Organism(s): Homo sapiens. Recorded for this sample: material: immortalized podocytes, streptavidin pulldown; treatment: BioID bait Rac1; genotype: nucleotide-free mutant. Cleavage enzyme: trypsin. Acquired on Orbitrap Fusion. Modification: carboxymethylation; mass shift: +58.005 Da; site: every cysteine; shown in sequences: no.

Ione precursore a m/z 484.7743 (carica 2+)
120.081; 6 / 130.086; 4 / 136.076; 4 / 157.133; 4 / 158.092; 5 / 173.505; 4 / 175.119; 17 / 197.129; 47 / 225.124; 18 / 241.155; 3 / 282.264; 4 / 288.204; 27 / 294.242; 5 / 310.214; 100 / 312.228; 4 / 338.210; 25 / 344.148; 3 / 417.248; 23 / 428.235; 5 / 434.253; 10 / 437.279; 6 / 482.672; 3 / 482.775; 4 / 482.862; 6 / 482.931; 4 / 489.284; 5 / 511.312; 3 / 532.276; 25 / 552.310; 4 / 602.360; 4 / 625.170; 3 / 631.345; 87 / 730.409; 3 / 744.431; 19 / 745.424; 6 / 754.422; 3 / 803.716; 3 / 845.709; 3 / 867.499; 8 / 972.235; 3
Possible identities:
1. [Gln->pyro-Glu]-QLLVEVER (very strong, 99%)
PTMs: cyclisation to pyroglutamate on the N-terminus
Precursor error: +0.2 ppm
Bonds covered: 4 of 7
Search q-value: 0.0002
Protein match: Toll-like receptor 4 (TLR4, O00206)
Species: Homo sapiens
Stretches of unproven order: Q1-L2, E5-E7
Interpreted peaks: a_3 310.214, y_5 631.345, a_2 197.129, b_3 338.210, y_4 532.276, y_6 744.431, b_2 225.124, y_1 175.119, b_4 437.279, y_1-17 158.092